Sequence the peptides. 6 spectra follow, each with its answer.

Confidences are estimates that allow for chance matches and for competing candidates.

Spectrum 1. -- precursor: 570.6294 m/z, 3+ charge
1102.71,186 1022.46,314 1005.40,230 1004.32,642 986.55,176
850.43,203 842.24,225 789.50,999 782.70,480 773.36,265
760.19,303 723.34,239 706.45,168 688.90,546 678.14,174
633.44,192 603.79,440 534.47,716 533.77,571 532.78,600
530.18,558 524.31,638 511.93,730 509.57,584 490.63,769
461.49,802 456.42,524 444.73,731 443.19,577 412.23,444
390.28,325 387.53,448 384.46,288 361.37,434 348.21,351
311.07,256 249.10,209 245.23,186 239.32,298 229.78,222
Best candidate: TASTNTM(+15.99)VVTIAQQTK [0.90]
Annotated peaks: 361.37 -> b4 | 444.73 -> y8²⁺ | 461.49 -> b9²⁺ | 511.93 -> b10²⁺ | 603.79 -> b12²⁺ | 706.45 -> b7-NH3 | 723.34 -> b7 | 773.36 -> b15-H2O²⁺ | 782.70 -> b15²⁺ | 789.50 -> y7 | 1022.46 -> b10

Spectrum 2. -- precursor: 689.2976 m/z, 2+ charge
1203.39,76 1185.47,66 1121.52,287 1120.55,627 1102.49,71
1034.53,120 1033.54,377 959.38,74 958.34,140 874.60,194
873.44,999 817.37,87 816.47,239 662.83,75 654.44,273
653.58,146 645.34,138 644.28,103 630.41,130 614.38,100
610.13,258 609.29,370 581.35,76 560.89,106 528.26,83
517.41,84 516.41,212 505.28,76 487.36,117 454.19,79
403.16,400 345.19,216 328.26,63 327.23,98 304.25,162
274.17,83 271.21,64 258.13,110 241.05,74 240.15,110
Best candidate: C(+57.02)PSC(+57.02)GEGNIVER [0.99]
Annotated peaks: 240.15 -> b2-H2O | 258.13 -> b2 | 304.25 -> y2 | 327.23 -> b3-H2O | 345.19 -> b3 | 403.16 -> y3 | 505.28 -> b4 | 516.41 -> y4 | 560.89 -> y10²⁺ | 609.29 -> y11²⁺ | 630.41 -> y5 | 816.47 -> y7 | 817.37 -> y7+i | 873.44 -> y8 | 874.60 -> y8+i | 958.34 -> b9-NH3 | 959.38 -> b9-NH3+i | 1033.54 -> y9 | 1034.53 -> y9+i | 1102.49 -> y10-H2O | 1120.55 -> y10 | 1121.52 -> y10+i | 1185.47 -> b11-H2O | 1203.39 -> b11

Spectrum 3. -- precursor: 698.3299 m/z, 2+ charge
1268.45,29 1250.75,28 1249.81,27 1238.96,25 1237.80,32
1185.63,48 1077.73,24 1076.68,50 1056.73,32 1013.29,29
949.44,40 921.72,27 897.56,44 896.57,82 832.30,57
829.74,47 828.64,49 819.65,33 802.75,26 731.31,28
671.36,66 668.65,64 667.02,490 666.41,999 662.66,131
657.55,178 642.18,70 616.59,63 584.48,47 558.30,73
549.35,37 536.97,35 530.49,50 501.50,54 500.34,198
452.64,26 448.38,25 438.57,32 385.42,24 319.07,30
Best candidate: VREDGSSAM(+15.99)QTAK [0.90]
Annotated peaks: 319.07 -> y3 | 385.42 -> b3 | 500.34 -> b4 | 501.50 -> b4+i | 731.31 -> b7 | 896.57 -> y9 | 897.56 -> y9+i | 949.44 -> b9 | 1249.81 -> b12

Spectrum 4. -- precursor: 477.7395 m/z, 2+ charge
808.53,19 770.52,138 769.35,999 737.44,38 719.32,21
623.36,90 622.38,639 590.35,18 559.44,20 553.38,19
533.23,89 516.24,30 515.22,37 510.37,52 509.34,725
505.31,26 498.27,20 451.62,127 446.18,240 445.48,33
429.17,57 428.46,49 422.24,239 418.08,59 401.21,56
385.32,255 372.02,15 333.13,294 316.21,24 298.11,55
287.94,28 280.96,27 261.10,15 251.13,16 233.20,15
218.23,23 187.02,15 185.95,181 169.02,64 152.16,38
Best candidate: GQFISGM(+15.99)AK [0.99]
Annotated peaks: 169.02 -> b2-NH3 | 185.95 -> b2 | 218.23 -> y2 | 316.21 -> b3-NH3 | 333.13 -> b3 | 385.32 -> y7²⁺ | 422.24 -> y4 | 429.17 -> b4-NH3 | 446.18 -> b4 | 505.31 -> a5 | 509.34 -> y5 | 510.37 -> y5+i | 515.22 -> b5-H2O | 533.23 -> b5 | 590.35 -> b6 | 622.38 -> y6 | 623.36 -> y6+i | 719.32 -> b7-H2O | 737.44 -> b7 | 769.35 -> y7 | 770.52 -> y7+i

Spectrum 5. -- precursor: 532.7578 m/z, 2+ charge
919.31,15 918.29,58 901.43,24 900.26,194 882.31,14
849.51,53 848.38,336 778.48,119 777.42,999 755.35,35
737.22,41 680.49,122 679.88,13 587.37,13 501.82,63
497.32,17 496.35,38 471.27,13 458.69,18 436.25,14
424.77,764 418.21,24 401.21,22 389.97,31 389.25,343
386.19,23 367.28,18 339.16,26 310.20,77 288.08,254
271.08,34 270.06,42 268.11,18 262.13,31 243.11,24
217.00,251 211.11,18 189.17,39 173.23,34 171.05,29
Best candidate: TDAPC(+57.02)PIYK [0.99]
Annotated peaks: 189.17 -> a2 | 217.00 -> b2 | 270.06 -> b3-H2O | 288.08 -> b3 | 310.20 -> y2 | 389.25 -> y6²⁺ | 424.77 -> y7²⁺ | 680.49 -> y5 | 737.22 -> b7-H2O | 755.35 -> b7 | 777.42 -> y6 | 778.48 -> y6+i | 848.38 -> y7 | 849.51 -> y7+i | 900.26 -> b8-H2O | 901.43 -> b8-H2O+i | 918.29 -> b8 | 919.31 -> b8+i

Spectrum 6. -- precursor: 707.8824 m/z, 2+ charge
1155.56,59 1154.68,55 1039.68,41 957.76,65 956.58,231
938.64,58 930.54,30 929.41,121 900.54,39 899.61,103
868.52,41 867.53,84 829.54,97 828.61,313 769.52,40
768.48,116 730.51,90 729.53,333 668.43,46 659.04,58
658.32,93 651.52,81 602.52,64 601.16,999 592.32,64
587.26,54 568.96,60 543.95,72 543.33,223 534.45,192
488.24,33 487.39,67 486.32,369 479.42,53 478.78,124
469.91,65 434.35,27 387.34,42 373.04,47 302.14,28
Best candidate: IFDTAVHEEILK [0.90]
Annotated peaks: 434.35 -> y7²⁺ | 469.91 -> y8²⁺ | 651.52 -> y11²⁺ | 768.48 -> y6 | 769.52 -> y6+i | 867.53 -> y7 | 868.52 -> y7+i | 938.64 -> y8 | 1039.68 -> y9 | 1154.68 -> y10 | 1155.56 -> b10

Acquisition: The sample material stems from Bacillus subtilis subsp. subtilis str. 168. FLAG-tagged protein pulled down with anti-FLAG M2 beads from LB-grown cells, SDS-PAGE, in-gel trypsin digestion, C18 cleanup; Easy-nLC 1200, 50 cm C18 column, 60 min gradient, Q Exactive Plus, HCD, label-free. The digest was prepared with trypsin. Data were collected on Q Exactive Plus. Fragment m/z values are accurate only to about 0.5.